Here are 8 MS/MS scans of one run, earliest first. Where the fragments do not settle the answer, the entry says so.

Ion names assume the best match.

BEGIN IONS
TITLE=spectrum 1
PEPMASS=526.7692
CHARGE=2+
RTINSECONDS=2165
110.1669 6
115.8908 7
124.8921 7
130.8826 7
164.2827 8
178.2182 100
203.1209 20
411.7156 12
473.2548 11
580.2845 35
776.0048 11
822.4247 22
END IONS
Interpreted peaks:
ion	m/z
y5	580.2845
y6 +K[+114.0429]	822.4247
y6^2	411.7156
b3 +MVK[+114.0429]	473.2548
a2	203.1209
Rank 1: MVK[+114.0429]GFSNR
ID confidence: fairly confident, 90%
Other possibilities: none

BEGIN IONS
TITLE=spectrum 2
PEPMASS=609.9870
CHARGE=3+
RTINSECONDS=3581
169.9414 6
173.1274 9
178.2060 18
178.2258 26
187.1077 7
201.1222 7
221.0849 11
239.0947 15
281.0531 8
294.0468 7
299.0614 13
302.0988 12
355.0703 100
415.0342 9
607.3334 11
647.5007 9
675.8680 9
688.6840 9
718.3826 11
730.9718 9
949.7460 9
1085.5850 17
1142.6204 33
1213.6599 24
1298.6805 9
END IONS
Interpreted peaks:
ion	m/z
y9	1142.6204
y10 +A	1213.6599
y10^2	607.3334
b2 +LS	201.1222
a2	173.1274
int. DAD	302.0988
Rank 1: LSDADLAGPLQK[+114.0429]ETQK
ID confidence: fairly confident, 85%
Other possibilities: LSDADLAGPLQKETQK[+114.0429] - doubtful, 5%
The site of the modification is ambiguous.

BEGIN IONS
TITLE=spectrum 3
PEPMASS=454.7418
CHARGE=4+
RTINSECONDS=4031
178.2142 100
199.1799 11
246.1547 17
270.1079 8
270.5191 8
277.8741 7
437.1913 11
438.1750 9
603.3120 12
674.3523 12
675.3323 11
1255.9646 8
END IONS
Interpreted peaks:
ion	m/z
y2 +AR	246.1547
y5 +LED	603.3120
y6 +A	674.3523
b3-H2O	270.1079
Rank 1: ASELKEEIK[+114.0429]ALEDAR
ID confidence: doubtful, 30%
Other possibilities: ASELK[+114.0429]EEIKALEDAR - doubtful, 30%
The site of the modification is ambiguous.

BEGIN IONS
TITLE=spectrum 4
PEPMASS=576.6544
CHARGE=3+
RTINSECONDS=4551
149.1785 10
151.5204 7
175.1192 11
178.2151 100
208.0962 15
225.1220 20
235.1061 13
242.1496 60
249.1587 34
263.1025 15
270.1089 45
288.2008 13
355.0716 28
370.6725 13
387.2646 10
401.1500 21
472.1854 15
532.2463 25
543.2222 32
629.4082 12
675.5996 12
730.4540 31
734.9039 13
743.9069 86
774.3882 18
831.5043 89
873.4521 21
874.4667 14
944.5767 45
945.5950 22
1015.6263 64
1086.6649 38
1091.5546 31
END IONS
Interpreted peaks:
ion	m/z
y1 +R	175.1192
y2 +L	288.2008
y3 +V	387.2646
y4 +K[+114.0429]	629.4082
y5 +T	730.4540
y6 +T	831.5043
y7 +I	944.5767
y8 +A	1015.6263
y9 +A	1086.6649
y13^2	743.9069
b2 +LQ	242.1496
y13-H2O^2	734.9039
b2-NH3	225.1220
int. PGD	270.1089
int. PGDM	401.1500
int. PGDMA	472.1854
int. PGDMAA	543.2222
Rank 1: LQPGDMAAITTK[+114.0429]VLR
ID confidence: confident, 99%
Other possibilities: none

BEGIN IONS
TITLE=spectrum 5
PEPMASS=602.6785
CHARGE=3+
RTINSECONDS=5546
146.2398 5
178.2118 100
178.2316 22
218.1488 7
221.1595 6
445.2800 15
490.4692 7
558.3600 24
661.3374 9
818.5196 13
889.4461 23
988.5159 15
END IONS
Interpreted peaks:
ion	m/z
y2 +AK	218.1488
y5 +GAV	445.2800
y6 +I	558.3600
y8 +FI	818.5196
b5	661.3374
b7 +LD	889.4461
b8 +V	988.5159
Rank 1: MK[+114.0429]LSSLDVFIIGAVAK
ID confidence: fairly confident, 90%
Other possibilities: none

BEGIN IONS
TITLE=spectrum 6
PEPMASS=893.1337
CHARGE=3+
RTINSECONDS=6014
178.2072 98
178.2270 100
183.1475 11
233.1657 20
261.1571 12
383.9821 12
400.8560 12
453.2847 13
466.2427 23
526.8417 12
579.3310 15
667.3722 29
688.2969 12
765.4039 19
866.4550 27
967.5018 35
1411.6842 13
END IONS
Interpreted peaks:
ion	m/z
y3 +YQR	466.2427
y4 +L	579.3310
y5 +W	765.4039
y6 +T	866.4550
y7 +T	967.5018
y11	1411.6842
b2 +IF	261.1571
b4-H2O	453.2847
a2	233.1657
Rank 1: IFPIK[+114.0429]DVPLETDDLTTWLYQR
ID confidence: fairly confident, 90%
Other possibilities: none

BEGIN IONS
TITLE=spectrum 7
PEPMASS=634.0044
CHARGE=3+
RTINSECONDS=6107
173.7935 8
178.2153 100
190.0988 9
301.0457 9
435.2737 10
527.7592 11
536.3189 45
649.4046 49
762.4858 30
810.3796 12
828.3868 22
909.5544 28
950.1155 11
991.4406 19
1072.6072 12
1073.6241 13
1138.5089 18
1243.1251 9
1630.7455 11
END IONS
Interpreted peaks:
ion	m/z
y3 +LFR	435.2737
y4 +T	536.3189
y5 +L	649.4046
y6 +L	762.4858
y7 +F	909.5544
y8 +Y	1072.6072
b8	828.3868
b9 +Y	991.4406
b10 +F	1138.5089
b8-H2O	810.3796
Rank 1: TPQSQQSAYFLLTLFR
ID confidence: fairly confident, 90%
Other possibilities: none

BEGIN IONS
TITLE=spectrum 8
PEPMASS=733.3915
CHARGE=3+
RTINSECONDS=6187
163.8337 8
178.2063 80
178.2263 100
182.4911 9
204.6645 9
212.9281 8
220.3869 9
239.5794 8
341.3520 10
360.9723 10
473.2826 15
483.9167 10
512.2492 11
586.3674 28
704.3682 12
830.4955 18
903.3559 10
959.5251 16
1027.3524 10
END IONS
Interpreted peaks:
ion	m/z
y4	473.2826
y5 +L	586.3674
y7 +ML	830.4955
y8 +E	959.5251
Rank 1: GVNADK[+114.0429]VGIEAAEMLLANLR
ID confidence: tentative, 60%
Other possibilities: none

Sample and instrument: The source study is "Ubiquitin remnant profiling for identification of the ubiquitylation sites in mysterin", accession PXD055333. Source organism: Homo sapiens. Experimental condition: strain: HEK293T; material: cells; genotype: mysterin RZ finger mutant (H4509A) overexpression; extract: K-ε-GG ubiquitin remnant peptide enrichment. Cleavage enzyme: trypsin. Measured on Orbitrap Fusion Lumos (HCD).